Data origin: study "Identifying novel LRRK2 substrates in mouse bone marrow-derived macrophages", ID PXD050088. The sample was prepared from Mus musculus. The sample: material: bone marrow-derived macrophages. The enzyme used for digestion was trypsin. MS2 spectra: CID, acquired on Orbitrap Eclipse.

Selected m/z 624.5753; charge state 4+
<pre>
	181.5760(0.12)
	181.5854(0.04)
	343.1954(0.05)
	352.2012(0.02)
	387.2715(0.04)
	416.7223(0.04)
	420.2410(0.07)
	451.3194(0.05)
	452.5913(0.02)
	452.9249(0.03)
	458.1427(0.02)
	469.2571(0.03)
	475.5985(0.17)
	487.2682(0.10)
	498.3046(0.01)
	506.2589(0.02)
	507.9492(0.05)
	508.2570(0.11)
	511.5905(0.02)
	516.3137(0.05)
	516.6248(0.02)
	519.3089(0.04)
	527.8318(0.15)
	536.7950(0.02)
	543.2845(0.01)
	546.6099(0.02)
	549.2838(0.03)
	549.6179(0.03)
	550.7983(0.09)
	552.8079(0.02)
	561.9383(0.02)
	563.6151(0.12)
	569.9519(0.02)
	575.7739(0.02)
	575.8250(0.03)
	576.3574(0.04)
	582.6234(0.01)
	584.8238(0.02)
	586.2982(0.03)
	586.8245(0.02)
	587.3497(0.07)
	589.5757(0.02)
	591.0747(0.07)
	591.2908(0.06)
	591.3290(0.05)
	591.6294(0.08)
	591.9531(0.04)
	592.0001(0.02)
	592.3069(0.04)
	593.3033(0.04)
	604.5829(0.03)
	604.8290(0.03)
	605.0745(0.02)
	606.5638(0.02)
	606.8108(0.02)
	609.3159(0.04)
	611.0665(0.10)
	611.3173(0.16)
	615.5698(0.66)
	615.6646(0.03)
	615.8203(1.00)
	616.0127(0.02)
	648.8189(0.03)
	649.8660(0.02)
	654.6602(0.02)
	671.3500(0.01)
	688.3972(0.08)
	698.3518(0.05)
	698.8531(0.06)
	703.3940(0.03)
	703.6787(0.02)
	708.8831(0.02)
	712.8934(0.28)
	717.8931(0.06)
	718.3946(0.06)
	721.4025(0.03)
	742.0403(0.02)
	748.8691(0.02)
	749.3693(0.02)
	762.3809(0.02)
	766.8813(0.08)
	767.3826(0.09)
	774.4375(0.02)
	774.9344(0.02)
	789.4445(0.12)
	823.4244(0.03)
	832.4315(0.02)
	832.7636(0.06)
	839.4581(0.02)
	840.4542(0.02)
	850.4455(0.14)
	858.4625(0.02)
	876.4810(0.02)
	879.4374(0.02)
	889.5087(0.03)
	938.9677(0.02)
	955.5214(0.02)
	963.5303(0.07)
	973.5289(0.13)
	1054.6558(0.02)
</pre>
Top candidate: (+304.21)-DVTTELHVRS(+79.97)PSTTAELVR (confidence 99%)
PTMs: a TMTpro tag on the N-terminus and phosphorylation on S10
Formula: C97[13C]7H177N28[15N]2O38P
Calculated mass: 2494.2753 Da
Mass error: -1.3 ppm
Intensity explained: 36%
Backbone bonds with an ion: 15 of 18
From protein: AHNAK nucleoprotein 2 (Ahnak2, A0A7N9VR94)
Position in protein: 2823-2841
Measured neutral mass: 2494.272 Da
Order not shown by the fragments: L17-R19
Peaks accounted for: y3 = 387.2715, b1 = 420.2410, b9 3+ = 452.5913, y9 2+ = 487.2682, y4-H2O = 498.3046, b10 3+ = 508.2570, y13 3+ = 511.5905, y4 = 516.3137, b2 = 519.3089, y14 3+ = 549.2838, y14 3+ isotope = 549.6179, b7 2+ = 550.7983, y5 = 587.3497, b8-H2O 2+ = 591.3290, y11 2+ = 648.8189, y6 = 688.3972, y12 2+ = 698.3518, y12 2+ isotope = 698.8531, b4-H2O = 703.3940, b16 3+ = 703.6787, b10-H3PO4 2+ = 712.8934, y13-H3PO4 2+ = 717.8931, y13-H3PO4 2+ isotope = 718.3946, b4 = 721.4025, y13 2+ = 766.8813, y13 2+ isotope = 767.3826, y14-H3PO4 2+ = 774.4375, y14-H3PO4 2+ isotope = 774.9344, y7 = 789.4445, y14 2+ = 823.4244, b5-H2O = 832.4315, b5 = 850.4455, y8-H2O = 858.4625, y8 = 876.4810, y15-NH3 2+ = 879.4374, y9-H2O = 955.5214, b6 = 963.5303, y9 = 973.5289